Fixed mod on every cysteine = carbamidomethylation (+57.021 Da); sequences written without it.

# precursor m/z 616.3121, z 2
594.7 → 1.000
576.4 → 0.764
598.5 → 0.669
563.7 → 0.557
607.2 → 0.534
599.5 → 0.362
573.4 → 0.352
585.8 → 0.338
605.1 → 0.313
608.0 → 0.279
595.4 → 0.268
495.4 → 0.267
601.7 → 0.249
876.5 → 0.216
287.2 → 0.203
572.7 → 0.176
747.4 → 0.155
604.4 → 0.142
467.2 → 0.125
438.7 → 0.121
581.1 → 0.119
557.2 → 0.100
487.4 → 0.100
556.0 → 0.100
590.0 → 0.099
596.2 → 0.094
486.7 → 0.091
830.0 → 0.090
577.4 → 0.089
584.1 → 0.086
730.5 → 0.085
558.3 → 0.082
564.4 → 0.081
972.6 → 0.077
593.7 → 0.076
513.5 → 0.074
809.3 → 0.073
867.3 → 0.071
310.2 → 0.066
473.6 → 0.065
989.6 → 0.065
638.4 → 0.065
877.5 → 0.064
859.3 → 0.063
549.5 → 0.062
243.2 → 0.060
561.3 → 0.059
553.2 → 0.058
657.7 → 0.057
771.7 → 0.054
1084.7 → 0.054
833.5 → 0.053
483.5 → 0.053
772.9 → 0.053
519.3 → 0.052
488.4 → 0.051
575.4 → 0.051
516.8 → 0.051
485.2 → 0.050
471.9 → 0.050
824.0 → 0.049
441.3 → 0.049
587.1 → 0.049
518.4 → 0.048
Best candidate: ELIEK[Carbamyl]GGDAEK
Probability: 0.90
Formula: C51H86N14O21
Calculated mass: 1230.6092 Da
Error: +0.4 ppm
Backbone bonds with an ion: 5 of 10
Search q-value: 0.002
Precursor neutral mass: 1230.610 Da
Order not shown by the fragments: E1-L2, G7-K11
What each peak is:
| m/z | ion |
|---|---|
| 576.4 | y6 |
| 607.2 | p-H2O++ |
| 495.4 | y9++ |
| 876.5 | y8 |
| 747.4 | y7 |
| 467.2 | b4-H2O |
| 438.7 | y8++ |
| 577.4 | y6 iso1 |
| 972.6 | y9-NH3 |
| 989.6 | y9 |
| 638.4 | b5-H2O |
| 877.5 | y8 iso1 |
| 243.2 | b2 |
| 1084.7 | y10-H2O |
| 519.3 | y5 |
| 485.2 | b4 |

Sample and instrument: Sample source (organism): Bacillus subtilis subsp. subtilis str. 168. Sample details: strain: 168 trp+; material: cells; extract: Lys-C digest; method: LTQ Orbitrap Elite, CID. Fragmentation mode: CID. Fragment tolerance: 0.5 m/z.